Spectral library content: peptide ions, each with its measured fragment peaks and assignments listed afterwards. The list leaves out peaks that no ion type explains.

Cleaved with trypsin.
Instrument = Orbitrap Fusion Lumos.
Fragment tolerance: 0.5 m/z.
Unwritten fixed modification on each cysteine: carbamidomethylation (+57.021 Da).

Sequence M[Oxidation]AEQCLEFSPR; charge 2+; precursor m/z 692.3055
- 175.20 | 619 = y1
- 191.16 | 717 = a2
- 201.20 | 271 = b2-H2O
- 219.13 | 890 = b2
- 272.17 | 608 = y2
- 348.16 | 613 = b3
- 359.28 | 651 = y3
- 506.31 | 880 = y4
- 635.39 | 774 = y5
- 683.57 | 489 = prec-H2O^2
- 748.43 | 447 = y6
- 908.47 | 1000 = y7
- 1019.53 | 278 = y8-NH3
- 1036.47 | 943 = y8
- 1165.68 | 446 = y9
Probability: 99%

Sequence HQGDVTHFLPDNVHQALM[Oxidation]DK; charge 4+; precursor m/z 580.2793
- 110.17 | 1000 = imm H
- 120.13 | 225 = imm F
- 147.21 | 230 = y1
- 249.19 | 124 = b2-NH3
- 266.20 | 204 = b2
- 388.39 | 595 = b7^2
- 438.22 | 139 = b4
- 461.94 | 385 = b8^2
- 518.59 | 216 = b9^2
- 593.32 | 121 = y5
- 620.35 | 201 = b6-H2O
- 624.49 | 109 = b11^2
- 638.38 | 182 = b6
- 642.33 | 161 = y11^2
- 681.60 | 207 = b12^2
- 699.08 | 144 = y12^2
- 721.47 | 145 = y6
- 775.34 | 109 = b7
- 858.49 | 110 = y7
Probability: 99%

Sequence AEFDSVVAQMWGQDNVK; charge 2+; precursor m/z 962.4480
- 120.17 | 702 = imm F
- 129.23 | 300 = y1-H2O
- 173.17 | 480 = a2
- 201.16 | 870 = b2
- 228.16 | 483 = y2-H2O
- 348.19 | 366 = b3
- 360.22 | 531 = y3
- 445.31 | 255 = b4-H2O
- 463.27 | 358 = b4
- 475.27 | 472 = y4
- 532.24 | 438 = b5-H2O
- 603.40 | 507 = y5
- 631.30 | 424 = b6-H2O
- 649.26 | 369 = b6
- 660.33 | 1000 = y6
- 661.37 | 250 = y6 iso1
- 748.54 | 256 = b7
- 846.48 | 912 = y7
- 977.55 | 642 = y8
- 1105.54 | 517 = y9
- 1176.60 | 924 = y10
- 1275.58 | 492 = y11
Probability: 99%